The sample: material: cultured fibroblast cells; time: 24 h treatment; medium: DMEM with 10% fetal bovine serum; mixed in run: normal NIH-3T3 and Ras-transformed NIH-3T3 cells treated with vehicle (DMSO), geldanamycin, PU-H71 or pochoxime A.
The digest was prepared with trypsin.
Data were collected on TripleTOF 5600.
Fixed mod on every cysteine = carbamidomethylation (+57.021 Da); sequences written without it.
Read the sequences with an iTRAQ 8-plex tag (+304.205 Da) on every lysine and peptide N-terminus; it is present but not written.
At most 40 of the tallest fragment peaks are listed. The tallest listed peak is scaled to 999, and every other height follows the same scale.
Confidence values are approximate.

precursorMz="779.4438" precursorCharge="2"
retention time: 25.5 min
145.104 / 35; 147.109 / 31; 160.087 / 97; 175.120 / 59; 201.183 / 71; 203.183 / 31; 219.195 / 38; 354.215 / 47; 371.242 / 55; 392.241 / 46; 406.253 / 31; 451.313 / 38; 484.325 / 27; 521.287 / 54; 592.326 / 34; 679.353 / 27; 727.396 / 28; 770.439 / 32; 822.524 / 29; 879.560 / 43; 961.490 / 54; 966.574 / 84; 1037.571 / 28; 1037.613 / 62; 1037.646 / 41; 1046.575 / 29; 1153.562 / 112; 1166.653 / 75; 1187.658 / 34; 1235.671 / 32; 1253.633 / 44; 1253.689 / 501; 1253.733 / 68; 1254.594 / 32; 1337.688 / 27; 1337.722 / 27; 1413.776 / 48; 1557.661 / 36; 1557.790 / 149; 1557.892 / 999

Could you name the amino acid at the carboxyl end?
The residue is arginine (R).

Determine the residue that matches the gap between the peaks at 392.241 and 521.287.
The gap equals 129.046 and corresponds to glutamate (E), which has a residue mass of 129.043.

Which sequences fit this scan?
SEASGPQLLPVR (prob. 0.99)

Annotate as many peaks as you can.
175.12 -> y1, 354.22 -> y3-NH3, 371.24 -> y3, 392.24 -> b1, 484.33 -> y4, 521.29 -> b2, 592.33 -> b3, 679.35 -> b4, 770.44 -> precursor-H2O 2+, 822.52 -> y7, 961.49 -> b7, 966.57 -> y9, 1037.61 -> y10, 1166.65 -> y11, 1187.66 -> b9, 1557.89 -> precursor

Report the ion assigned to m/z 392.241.
Ion: b1. m/z: 392.241. Corresponds to the first residue (S), charge 1+.

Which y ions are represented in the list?
y1, y3, y4, y7, y9, y10 and y11.